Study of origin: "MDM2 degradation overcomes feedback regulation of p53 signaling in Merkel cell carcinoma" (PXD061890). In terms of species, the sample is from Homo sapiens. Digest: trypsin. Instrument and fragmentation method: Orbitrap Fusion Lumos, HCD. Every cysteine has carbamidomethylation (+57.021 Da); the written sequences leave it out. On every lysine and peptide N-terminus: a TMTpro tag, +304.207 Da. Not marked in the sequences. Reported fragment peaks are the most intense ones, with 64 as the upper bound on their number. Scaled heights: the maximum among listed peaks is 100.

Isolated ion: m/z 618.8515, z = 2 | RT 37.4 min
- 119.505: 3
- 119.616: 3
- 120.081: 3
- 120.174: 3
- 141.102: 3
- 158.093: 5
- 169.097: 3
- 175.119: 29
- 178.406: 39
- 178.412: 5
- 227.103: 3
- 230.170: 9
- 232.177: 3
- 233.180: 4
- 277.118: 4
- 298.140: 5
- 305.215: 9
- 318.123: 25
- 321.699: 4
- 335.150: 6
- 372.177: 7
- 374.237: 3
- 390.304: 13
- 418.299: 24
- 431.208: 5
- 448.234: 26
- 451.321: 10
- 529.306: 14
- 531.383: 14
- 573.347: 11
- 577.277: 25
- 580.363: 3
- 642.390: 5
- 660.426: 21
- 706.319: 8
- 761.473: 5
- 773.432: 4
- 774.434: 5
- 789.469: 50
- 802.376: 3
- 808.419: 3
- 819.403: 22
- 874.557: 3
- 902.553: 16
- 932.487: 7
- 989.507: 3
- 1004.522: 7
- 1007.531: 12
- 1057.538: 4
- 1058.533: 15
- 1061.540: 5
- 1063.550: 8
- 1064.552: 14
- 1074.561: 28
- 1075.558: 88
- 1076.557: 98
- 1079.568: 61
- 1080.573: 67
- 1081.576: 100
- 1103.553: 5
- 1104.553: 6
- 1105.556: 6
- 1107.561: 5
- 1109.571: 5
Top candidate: IIEEICR
Confidence: confident
PTMs: only the fixed ones
Calculated mass: 1235.6868 Da
Error: +1.3 ppm
Bonds covered: 6 of 6
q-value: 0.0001
Source protein: E3 ubiquitin-protein ligase UBR3 (UBR3, Q6ZT12)
Protein positions: 1152-1158
Taxon: Homo sapiens
Precursor neutral mass: 1235.688 Da
Order not shown by the fragments: none
Identified fragments: b4 = 789.469, y1 = 175.119, y3 = 448.234, y2-NH3 = 318.123, y4 = 577.277, b1 = 418.299, y6 = 819.403, b3 = 660.426, b5 = 902.553, b2 = 531.383, a1 = 390.304, tag ion = 305.215, y5 = 706.319, IEE internal = 372.177, y2 = 335.150, y3-NH3 = 431.208, a4 = 761.473, y1-NH3 = 158.093, y6-NH3 = 802.376, a5 = 874.557